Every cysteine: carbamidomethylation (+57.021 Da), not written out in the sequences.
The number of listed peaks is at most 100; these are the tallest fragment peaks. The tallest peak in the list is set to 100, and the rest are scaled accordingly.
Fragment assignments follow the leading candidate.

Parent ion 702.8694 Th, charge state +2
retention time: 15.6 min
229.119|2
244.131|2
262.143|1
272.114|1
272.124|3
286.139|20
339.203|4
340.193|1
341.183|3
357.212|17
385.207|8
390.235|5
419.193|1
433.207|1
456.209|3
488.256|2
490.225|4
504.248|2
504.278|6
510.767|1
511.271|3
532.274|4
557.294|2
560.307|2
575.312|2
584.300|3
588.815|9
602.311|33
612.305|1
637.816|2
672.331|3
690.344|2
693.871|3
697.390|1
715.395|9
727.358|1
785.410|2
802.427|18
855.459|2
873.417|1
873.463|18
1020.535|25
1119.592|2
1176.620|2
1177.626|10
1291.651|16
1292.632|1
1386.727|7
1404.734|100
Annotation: y2+ +DK = 262.143, y3+ +K = 390.235, y5+ +PD = 602.311, y6+ +L = 715.395, y7+ +S = 802.427, y8+ +A = 873.463, y9+ +F = 1020.535, y9++ = 510.767, y10+ +V = 1119.592, y10++ = 560.307, y11+ +G = 1176.620, y11++ = 588.815, y12+ +D = 1291.651, b2+ +ID = 229.119, b3+ +G = 286.139, b4+ +V = 385.207, b5+ +F = 532.274, b7+ +AS = 690.344, y2-H2O+ = 244.131, y5-H2O+ = 584.300, y6-H2O+ = 697.390, y8-H2O+ = 855.459, y12-NH3++ = 637.816, b7-H2O+ = 672.331, b8-H2O+ = 785.410, a4+ = 357.212, a5+ = 504.278, precursor-H2O++ = 693.871, precursor+ = 1404.734, DGV internal = 272.124, PDK internal = 341.183, DGVF internal = 419.193, PDKD internal = 456.209
Suggested sequence: IDGVFASLPDKDK (99%)
Mods: none
Calculated mass: 1403.7296 Da
Error: -3.8 ppm
Matched intensity: 89%
Backbone bonds with an ion: 10 of 12
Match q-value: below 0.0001
From protein: Uncharacterized protein (Amuc_0476, B2UNU4)
Protein's organism: Akkermansia muciniphila
Measured neutral mass: 1403.724 Da
Order taken from the database: P9-D10, D12-K13

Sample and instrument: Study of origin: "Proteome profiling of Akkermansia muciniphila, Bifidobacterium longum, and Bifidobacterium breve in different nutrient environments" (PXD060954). The sample analysed here came from Akkermansia muciniphila ATCC BAA-835. Cell pellets lysed in 8 M urea, reduced, FASP alkylation and trypsin digestion, C18 ZipTip desalting; nanoElute C18 (25 cm Aurora) separation on a timsTOF Pro in positive DDA-PASEF mode; spectral counting (NSAF) quantification. Recorded for this sample: strain: ATCC BAA-835; treatment: monoculture; medium: BHI base medium; material: cell pellet; time: 24 h. Peptides were produced with trypsin as the protease. The data come from timsTOF Pro.